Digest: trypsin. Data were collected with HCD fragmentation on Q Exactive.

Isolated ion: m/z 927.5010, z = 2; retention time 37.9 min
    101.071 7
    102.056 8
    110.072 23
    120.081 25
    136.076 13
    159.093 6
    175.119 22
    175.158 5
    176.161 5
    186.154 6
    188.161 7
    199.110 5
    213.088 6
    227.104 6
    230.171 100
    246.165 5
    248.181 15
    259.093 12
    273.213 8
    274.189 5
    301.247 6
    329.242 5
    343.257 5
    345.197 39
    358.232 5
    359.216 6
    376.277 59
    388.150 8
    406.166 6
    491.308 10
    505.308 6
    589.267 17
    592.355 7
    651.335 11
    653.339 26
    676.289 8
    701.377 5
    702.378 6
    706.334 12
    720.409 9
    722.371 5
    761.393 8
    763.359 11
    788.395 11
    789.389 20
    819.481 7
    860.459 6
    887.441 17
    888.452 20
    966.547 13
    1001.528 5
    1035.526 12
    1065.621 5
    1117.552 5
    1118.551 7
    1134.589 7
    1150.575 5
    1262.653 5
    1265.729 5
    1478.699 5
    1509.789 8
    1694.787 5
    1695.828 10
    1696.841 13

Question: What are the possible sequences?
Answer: (+229.16)-N(+0.98)EDSLVFVQTDK(+229.16) - 0.99

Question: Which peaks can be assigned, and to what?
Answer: 376.277: y1, 491.308: y2, 592.355: y3, 720.409: y4, 819.481: y5, 966.547: y6, 1065.621: y7, 1265.729: y9, 1509.789: y11, 345.197: b1, 589.267: b3, 676.289: b4, 789.389: b5, 888.452: b6, 1035.526: b7, 1134.589: b8, 1262.653: b9, 1478.699: b11, 1117.552: b8-NH3, 761.393: a5, 860.459: a6, 101.071: Q immonium, 102.056: E immonium, 120.081: F immonium, 230.171: whole tag, 1118.551: b8-NH3 iso1

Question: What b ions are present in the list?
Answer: b1, b3, b4, b5, b6, b7, b8, b9 and b11.

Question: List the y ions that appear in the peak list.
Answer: y1, y2, y3, y4, y5, y6, y7, y9 and y11.